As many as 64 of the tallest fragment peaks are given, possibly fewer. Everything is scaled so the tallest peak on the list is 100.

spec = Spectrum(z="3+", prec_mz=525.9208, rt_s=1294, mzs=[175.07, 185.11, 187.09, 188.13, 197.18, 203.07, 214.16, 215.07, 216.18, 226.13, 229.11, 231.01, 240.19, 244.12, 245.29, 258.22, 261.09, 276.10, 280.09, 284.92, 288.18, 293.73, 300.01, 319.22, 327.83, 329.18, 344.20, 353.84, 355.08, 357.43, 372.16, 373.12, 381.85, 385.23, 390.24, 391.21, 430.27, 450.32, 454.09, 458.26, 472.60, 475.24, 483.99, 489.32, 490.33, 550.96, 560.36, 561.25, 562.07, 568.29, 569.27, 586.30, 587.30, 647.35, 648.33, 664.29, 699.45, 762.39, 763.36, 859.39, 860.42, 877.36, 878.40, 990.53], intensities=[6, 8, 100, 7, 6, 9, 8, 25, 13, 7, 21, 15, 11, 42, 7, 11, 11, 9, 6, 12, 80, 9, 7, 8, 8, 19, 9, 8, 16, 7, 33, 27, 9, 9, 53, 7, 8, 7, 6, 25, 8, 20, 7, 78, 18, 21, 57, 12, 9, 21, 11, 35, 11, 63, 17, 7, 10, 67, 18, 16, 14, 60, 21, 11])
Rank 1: TINEQLN(+0.98)DSAVNEK (0.95)
Modifications: deamidation on N7
Chemical formula: C64H106N18O28
Backbone bonds with an ion: 11 of 13
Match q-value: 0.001
Protein: Uncharacterized protein (Ccel_0835, B8I8H9)
Residues: 83-96
Order not fixed by the main ion series: T1-I2, E13-K14
Labelled peaks:
y2+ 276.10
y3+ 390.24
y4+ 489.32
y5+ 560.36
y6+ 647.35
y7+ 762.39
y7++ 381.85
y8+ 877.36
y9+ 990.53
b2+ 215.07
b3+ 329.18
b4+ 458.26
b5+ 586.30
b6+ 699.45
y8-H2O+ 859.39
y10-H2O++ 550.96
b2-H2O+ 197.18
b5-H2O+ 568.29
a2+ 187.09
a4+ or y8-H2O++ 430.27
y3+ isotope 391.21
y4+ isotope 490.33
y5+ isotope 561.25
b5+ isotope 587.30
y6+ isotope 648.33
y7+ isotope 763.36
y8+ isotope 878.40

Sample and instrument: Sample conditions: organism: Ruminiclostridium cellulolyticum + Desulfovibrio vulgaris + Methanospirillum hungatei + Methanosaeta concilii; strain: H10 + Hildenborough + JF-1 + GP6; material: cells (quad-culture cell pellet); medium: modified VM medium with 10 g/L cellulose. Proteins were proteolysed with trypsin. The peptide ions were fragmented by HCD; the mass spectrometer was LTQ Orbitrap Elite. Fragment masses are of low resolution, good to about 0.5 m/z.